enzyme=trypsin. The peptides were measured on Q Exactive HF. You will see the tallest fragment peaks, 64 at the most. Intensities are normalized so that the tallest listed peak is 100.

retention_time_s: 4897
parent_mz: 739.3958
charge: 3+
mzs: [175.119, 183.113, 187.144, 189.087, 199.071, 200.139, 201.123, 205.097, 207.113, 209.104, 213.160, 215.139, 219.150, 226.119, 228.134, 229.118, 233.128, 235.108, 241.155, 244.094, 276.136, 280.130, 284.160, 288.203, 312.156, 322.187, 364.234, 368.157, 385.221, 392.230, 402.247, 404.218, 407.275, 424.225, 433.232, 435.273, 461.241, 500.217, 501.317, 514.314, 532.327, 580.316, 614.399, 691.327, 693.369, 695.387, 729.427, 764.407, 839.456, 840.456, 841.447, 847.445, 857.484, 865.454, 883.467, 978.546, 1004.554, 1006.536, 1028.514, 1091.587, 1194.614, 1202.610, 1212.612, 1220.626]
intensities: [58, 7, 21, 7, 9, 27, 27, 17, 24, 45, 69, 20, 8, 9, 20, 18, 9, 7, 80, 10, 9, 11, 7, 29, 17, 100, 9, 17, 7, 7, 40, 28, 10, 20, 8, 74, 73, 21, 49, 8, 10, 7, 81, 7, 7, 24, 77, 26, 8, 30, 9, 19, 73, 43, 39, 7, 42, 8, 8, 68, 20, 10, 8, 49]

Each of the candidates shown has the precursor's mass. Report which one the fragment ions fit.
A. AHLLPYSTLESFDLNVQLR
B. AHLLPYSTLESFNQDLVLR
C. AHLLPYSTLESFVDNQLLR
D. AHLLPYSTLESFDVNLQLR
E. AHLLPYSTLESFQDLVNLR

AHLLPYSTLESFQDLVNLR, choice E. Compare the matched b and y ions: 13 for A, 13 for B, 13 for C, 13 for D and 16 for E.

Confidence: firm, 99%
Ions assigned:
175.119 → y1
187.144 → TL-CO internal
189.087 → ST internal
200.139 → NL-CO internal
201.123 → DL-CO internal
207.113 → SF-CO internal
209.104 → b2
213.160 → LV internal
215.139 → TL internal
228.134 → NL internal
229.118 → DL internal
235.108 → SF internal
244.094 → QD internal
276.136 → FQ internal
288.203 → y2
322.187 → b3
364.234 → HLL internal
385.221 → y3-NH3
402.247 → y3
407.275 → a4
433.232 → b8-H2O²⁺
435.273 → b4
461.241 → LPYS internal
501.317 → y4
514.314 → b5-H2O
532.327 → b5
614.399 → y5
691.327 → PYSTLE internal
695.387 → b6
729.427 → y6
764.407 → b7-H2O
840.456 → y7-NH3
857.484 → y7
865.454 → b8-H2O
883.467 → b8
978.546 → b9-H2O
1004.554 → y8
1091.587 → y9
1194.614 → b11-H2O
1202.610 → y10-H2O
1220.626 → y10